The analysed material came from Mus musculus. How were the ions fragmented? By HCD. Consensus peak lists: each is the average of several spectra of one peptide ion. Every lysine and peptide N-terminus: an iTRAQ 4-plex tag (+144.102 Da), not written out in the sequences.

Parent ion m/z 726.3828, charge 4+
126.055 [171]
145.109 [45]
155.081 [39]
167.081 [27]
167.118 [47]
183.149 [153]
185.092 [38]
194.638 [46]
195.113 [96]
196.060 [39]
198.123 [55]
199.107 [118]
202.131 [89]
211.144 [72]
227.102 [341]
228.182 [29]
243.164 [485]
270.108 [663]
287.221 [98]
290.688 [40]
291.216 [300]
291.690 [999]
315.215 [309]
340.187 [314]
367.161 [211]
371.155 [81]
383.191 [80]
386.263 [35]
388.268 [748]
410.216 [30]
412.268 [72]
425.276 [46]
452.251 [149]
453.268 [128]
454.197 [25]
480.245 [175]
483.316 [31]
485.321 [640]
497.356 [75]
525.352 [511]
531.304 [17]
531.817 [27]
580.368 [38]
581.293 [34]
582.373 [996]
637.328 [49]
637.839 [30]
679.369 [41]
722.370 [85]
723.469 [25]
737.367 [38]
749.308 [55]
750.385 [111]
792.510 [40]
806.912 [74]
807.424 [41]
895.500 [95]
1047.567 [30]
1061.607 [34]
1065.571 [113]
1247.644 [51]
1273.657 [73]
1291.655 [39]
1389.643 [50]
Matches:
1) GIPLPTGDTS[+79.9663]PEPELLPGDPLPPPK 0.80
2) GIPLPTGDT[+79.9663]SPEPELLPGDPLPPPK 0.15
Same sequence; the site is what is uncertain.
Protein: Eukaryotic translation initiation factor 3 subunit G (Eif3g, Q9Z1D1)
Peak assignments under the best match:
y1	291.216
y2	388.268
y2(2+)	194.638
y3	485.321
y3(2+)	243.164
y4	582.373
y4(2+)	291.690
y6	792.510
y9	1061.607
y9(2+)	531.304
b1	202.131
b2	315.215
b3	412.268
b4	525.352
b8	895.500
b12	1389.643
b10-H3PO4	1065.571
b12-H3PO4	1291.655
a2	287.221
a4	497.356
PG internal	155.081
PP-CO internal	167.118
IP-CO internal	183.149
PP internal	195.113
PT internal	199.107
IP internal	211.144
PE internal	227.102
PGD internal	270.108
PEL internal	340.187
PGDP internal	367.161
PTGD internal	371.155
LPGD internal	383.191
PELL internal	453.268
PGDPL internal	480.245
PLPTGD internal	581.293
PEPELL internal	679.369
whole tag	145.109